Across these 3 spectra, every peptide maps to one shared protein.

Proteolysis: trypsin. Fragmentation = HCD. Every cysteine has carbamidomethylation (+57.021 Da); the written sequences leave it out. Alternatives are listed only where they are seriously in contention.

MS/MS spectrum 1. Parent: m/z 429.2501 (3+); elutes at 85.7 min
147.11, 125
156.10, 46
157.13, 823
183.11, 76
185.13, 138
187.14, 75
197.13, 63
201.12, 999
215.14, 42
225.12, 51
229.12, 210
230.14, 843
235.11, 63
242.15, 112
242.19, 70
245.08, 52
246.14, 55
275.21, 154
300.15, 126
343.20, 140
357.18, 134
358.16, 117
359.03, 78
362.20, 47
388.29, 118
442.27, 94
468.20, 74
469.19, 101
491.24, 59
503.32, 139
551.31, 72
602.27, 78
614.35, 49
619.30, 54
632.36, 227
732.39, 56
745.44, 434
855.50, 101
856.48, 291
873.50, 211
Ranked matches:
- AIDIQLEDLKK [high]
Explained peaks: int(ID-CO) 201.12; a2 157.13; y6 745.44; y7-NH3 856.48; y5 632.36; y7 873.50; int(ID) 229.12; y2 275.21; y4 503.32; b2 185.13; int(DIQ) 357.18; b3 300.15; y1 147.11; y3 388.29; int(LED) 358.16; int(IQ) 242.15; y7-H2O 855.50; y9²⁺ 551.31; int(LK) 242.19; int(ED) 245.08; y5-H2O 614.35

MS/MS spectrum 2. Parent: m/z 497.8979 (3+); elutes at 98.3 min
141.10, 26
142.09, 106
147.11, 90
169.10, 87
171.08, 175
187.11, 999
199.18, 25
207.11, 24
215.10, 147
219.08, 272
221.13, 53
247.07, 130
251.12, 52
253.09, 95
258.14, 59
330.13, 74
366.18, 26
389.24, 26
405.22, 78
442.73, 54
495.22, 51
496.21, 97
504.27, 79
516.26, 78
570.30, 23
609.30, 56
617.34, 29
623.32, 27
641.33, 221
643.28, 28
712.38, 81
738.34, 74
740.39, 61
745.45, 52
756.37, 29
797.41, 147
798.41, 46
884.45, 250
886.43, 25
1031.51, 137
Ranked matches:
- DVDMFSGVHDIEK [high]
Explained peaks: a2 187.11; int(DM-CO) 219.08; y8 884.45; y5 641.33; y7 797.41; b2 215.10; y9 1031.51; int(DM) 247.07; int(HD) 253.09; y1 147.11; y4 504.27; y9²⁺ 516.26; b3 330.13; y6 740.39; y2-H2O 258.14; y8²⁺ 442.73; int(HDIE) 495.22; y5-H2O 623.32; int(HDI) 366.18; y3 389.24

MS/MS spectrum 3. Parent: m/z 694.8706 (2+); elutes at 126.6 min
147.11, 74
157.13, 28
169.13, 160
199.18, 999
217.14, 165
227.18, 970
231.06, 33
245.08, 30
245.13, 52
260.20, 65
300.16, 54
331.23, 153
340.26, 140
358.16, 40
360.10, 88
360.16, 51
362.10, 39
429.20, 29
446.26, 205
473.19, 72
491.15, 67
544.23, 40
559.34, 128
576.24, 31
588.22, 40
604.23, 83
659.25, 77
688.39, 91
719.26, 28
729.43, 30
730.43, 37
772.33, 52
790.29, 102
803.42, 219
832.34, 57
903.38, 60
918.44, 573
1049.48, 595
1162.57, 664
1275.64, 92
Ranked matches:
- ILLMDDEIDALK [high]
Explained peaks: a2 199.18; b2 227.18; y10 1162.57; y9 1049.48; y8 918.44; y7 803.42; y4 446.26; int(LM-CO) 217.14; y3 331.23; b3 340.26; y5 559.34; y11 1275.64; y6 688.39; int(DDE) 360.10; y1 147.11; int(DDEI) 473.19; int(MDDE) 491.15; y2 260.20; int(IDA) 300.16; int(LM) 245.13; int(LMD) 360.16; int(DEI) 358.16; int(MDD) 362.10; int(DD) 231.06; int(DE) 245.08; int(EIDA) 429.20

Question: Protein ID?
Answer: Phosphate-specific transport system accessory protein PhoU (B9G79_13525, A0A1Z3NAQ3, Bdellovibrio bacteriovorus).

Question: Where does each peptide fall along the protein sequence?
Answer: AIDIQLEDLKK (4-14), DVDMFSGVHDIEK (38-50), ILLMDDEIDALK (149-160).

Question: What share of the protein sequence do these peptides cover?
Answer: 36 of 221 residues covered (16%).